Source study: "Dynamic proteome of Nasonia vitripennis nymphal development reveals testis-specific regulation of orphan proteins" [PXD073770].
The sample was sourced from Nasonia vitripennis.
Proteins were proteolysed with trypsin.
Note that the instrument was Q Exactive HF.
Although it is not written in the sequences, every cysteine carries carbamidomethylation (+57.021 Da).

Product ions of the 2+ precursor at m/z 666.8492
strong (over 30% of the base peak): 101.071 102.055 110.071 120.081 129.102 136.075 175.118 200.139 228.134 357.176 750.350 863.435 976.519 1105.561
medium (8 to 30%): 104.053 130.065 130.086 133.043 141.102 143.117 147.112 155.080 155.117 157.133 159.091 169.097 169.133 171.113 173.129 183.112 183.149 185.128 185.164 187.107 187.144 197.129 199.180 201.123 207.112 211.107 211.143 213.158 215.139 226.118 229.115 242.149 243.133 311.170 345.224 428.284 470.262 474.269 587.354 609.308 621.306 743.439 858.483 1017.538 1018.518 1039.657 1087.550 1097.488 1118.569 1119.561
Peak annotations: y1 = 175.118 | y5 = 621.306 | y6 = 750.350 | y7 = 863.435 | y8 = 976.519 | y9 = 1105.561 | b2 = 228.134 | b3 = 357.176 | b4 = 470.262 | y9-H2O = 1087.550 | b2-NH3 = 211.107 | a2 = 200.139 | internal LE-CO = 215.139 | internal LE = 243.133 | imm. E = 102.055 | imm. F = 120.081
Best candidate: NLEILENAFNR [99%]
PTMs: none | Molecular formula: C58H93N17O19 | Calculated mass: 1331.6834 Da | Share of listed intensity explained: 45% | Protein match: RRM domain-containing protein (A0A7M7G434) | Position in protein: 432-442 | Taxon: Nasonia vitripennis | Neutral mass: 1331.684 Da